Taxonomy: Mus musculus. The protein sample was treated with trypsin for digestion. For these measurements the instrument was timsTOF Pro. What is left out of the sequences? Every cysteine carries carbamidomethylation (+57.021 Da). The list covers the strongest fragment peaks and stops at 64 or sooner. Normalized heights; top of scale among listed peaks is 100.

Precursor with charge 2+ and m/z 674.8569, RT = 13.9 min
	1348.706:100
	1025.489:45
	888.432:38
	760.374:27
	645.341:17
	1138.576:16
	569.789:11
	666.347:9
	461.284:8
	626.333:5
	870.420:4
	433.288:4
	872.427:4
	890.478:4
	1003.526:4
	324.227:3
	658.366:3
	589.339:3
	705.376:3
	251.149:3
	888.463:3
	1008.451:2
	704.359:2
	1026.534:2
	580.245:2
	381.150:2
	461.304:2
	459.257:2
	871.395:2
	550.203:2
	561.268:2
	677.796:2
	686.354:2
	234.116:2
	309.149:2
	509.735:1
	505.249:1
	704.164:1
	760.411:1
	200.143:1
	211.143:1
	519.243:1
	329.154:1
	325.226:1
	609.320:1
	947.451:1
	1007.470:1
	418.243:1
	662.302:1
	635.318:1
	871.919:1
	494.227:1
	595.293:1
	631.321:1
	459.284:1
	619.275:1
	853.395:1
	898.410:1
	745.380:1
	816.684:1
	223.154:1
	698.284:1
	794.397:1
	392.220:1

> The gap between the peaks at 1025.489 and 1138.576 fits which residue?
The step is 113.087; leucine or isoleucine (L/I) has residue mass 113.084 and matches it.

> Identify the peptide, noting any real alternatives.
PILHQDWLNGR (0.99)

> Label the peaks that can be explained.
parent at 1348.706, y8 at 1025.489, y7 at 888.432, y6 at 760.374, y5 at 645.341, y9 at 1138.576, y9^2+ at 569.789, parent-NH3^2+ at 666.347, b4 at 461.284, y10^2+ at 626.333, y7-H2O at 870.420, a4 at 433.288, b7-H2O at 872.427, b8 at 1003.526, b3 at 324.227, b5 at 589.339, internal-LH at 251.149, y8-NH3 at 1008.451, b6 at 704.359, internal-HQD at 381.150, y7-NH3 at 871.395, y9-NH3^2+ at 561.268, b6-H2O at 686.354, b2 at 211.143, y3-NH3 at 329.154, y8-H2O at 1007.470, internal-LH-CO at 223.154

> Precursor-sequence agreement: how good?
-4.1 ppm, based on a calculated m/z of 674.8597.

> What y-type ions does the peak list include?
y5, y6, y7, y8, y9 and y10.

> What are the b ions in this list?
b2, b3, b4, b5, b6 and b8.